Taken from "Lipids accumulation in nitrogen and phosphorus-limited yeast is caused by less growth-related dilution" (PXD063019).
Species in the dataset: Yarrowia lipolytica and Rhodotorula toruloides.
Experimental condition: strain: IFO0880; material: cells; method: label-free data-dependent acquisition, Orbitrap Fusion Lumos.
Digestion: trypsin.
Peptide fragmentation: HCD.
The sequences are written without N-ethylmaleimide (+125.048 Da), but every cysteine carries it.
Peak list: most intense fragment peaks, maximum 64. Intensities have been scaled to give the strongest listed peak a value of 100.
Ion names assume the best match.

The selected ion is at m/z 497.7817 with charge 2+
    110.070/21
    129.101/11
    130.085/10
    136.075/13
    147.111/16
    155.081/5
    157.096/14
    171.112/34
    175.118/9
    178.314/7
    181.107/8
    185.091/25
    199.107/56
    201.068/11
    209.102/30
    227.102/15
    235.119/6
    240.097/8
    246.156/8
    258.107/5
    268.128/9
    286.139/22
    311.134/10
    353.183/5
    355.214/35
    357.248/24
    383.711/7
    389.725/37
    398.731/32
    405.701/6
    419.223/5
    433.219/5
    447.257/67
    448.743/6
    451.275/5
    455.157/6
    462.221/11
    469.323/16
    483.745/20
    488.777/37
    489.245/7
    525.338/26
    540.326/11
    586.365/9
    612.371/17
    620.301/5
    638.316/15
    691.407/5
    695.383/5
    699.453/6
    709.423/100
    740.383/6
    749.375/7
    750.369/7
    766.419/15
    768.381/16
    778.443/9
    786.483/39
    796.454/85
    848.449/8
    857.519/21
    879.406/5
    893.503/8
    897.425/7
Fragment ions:
y1 +K: 147.111
y3 +PL: 357.248
y5 +PA: 525.338
y6 +S: 612.371
y7 +P: 709.423
y7^2: 355.214
y8 +S: 796.454
y8^2: 398.731
y9 +P: 893.503
y9^2: 447.257
b2 +TP: 199.107
b3 +S: 286.139
b7: 638.316
b9 +PL: 848.449
y1-18: 129.101
y1-17: 130.085
y7-18: 691.407
y8-18: 778.443
y8-18^2: 389.725
b3-18: 268.128
b7-18: 620.301
a2: 171.112
prec-18^2: 488.777
PS-28 internal: 157.096
PS internal: 185.091
PSPA internal: 353.183
Peptide matches:
1. TPSPSPAPLK (99%)
Chemical formula: C45H75N11O14 | Explained intensity: 64% | Backbone bonds with an ion: 7 of 9 | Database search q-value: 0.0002